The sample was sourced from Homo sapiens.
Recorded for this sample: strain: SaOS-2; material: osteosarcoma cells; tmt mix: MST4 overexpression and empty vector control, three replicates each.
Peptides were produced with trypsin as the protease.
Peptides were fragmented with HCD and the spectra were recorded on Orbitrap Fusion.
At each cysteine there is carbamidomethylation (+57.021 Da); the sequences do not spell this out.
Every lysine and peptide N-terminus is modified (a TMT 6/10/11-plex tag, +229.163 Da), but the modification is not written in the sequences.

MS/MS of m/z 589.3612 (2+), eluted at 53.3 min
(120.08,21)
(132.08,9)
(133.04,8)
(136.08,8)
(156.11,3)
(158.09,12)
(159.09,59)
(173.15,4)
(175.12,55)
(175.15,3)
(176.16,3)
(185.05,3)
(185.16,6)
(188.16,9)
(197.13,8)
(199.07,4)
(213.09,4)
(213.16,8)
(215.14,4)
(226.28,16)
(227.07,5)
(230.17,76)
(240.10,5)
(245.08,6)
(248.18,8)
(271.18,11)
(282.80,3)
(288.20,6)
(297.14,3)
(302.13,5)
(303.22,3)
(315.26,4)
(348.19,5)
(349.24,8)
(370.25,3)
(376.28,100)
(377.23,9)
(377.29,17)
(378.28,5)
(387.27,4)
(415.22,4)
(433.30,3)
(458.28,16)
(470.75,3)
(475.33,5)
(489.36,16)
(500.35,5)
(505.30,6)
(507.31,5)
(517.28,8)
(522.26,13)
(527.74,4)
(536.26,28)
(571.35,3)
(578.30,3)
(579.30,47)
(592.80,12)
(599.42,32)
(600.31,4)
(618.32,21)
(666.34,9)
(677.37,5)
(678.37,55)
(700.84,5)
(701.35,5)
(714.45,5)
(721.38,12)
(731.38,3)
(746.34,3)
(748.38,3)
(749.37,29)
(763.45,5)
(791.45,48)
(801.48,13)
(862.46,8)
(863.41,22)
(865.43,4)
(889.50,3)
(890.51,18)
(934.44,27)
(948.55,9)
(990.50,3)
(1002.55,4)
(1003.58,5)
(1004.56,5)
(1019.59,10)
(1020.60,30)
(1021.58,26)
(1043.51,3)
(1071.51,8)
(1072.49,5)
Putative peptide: FSDVLVLR (0.99)
PTMs: only the fixed ones
Formula: C52[13C]4H93N12[15N]O14
Theoretical neutral mass: 1176.7069 Da
Share of listed intensity explained: 38%
Bond coverage: 7 of 7
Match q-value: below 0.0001
From protein: Unconventional myosin-IXa (MYO9A, B2RTY4)
Organism: Homo sapiens
Measured neutral mass: 1176.708 Da
Fragment matches: y_1 at 175.12 | y_2 at 288.20 | y_3 at 387.27 | y_4 at 500.35 | y_5 at 599.42 | y_6 at 714.45 | y_7 at 801.48 | b_1 at 377.23 | b_3 at 579.30 | b_4 at 678.37 | b_5 at 791.45 | b_6 at 890.51 | y_1-NH3 at 158.09 | y_2-NH3 at 271.18 | y_3-NH3 at 370.25 | a_1 at 349.24 | a_5 at 763.45 | int SDV at 302.13 | int SDVL at 415.22 | immonium F at 120.08 | whole tag at 230.17